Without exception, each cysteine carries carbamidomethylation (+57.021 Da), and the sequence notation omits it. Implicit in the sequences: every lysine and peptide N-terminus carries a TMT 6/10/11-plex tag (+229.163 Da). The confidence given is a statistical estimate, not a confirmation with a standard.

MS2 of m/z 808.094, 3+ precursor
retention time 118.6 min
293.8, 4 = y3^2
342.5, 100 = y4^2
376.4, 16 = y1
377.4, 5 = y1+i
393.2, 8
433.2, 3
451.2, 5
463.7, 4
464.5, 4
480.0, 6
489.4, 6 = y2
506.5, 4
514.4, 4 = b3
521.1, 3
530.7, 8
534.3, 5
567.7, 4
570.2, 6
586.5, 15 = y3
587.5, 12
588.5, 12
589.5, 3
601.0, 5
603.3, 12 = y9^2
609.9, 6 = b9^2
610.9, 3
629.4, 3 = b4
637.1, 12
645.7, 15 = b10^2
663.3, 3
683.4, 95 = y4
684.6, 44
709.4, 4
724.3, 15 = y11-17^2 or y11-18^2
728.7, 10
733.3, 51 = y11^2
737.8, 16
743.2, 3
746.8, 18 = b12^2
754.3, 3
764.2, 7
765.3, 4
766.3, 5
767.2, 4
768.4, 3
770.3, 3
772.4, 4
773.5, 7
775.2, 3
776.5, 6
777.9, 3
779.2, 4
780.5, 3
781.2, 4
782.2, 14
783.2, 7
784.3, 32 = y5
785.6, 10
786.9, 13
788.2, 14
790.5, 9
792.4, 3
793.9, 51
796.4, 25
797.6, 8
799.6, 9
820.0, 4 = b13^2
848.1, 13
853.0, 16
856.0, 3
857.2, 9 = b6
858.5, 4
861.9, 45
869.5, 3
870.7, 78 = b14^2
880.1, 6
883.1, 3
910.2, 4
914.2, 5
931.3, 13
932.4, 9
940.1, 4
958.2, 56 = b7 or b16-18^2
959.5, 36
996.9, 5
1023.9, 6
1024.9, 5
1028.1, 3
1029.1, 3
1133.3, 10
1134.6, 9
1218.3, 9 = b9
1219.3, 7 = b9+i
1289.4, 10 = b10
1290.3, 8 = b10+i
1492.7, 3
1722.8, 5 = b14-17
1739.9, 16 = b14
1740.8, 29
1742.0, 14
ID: GNIDNNTPYAN(deam)SFTPPIK
Match probability: 0.95
Share of listed intensity explained: 47%; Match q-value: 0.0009; Measured neutral mass: 2421.260 Da; Order not fixed by the main ion series: G1-I3, P8-Y9, N11-S12

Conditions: The sample under study is from Homo sapiens. Conditions of this sample: run type: fraction series; material: hiPSC-derived pancreatic endocrine cells and adult pancreatic islets (mixed in TMT pool); extract: basic pH reversed-phase peptide fraction. The peptides result from digestion with trypsin. Which instrument and fragmentation? Orbitrap Fusion and CID. Expect fragment mass errors of up to 0.5 m/z.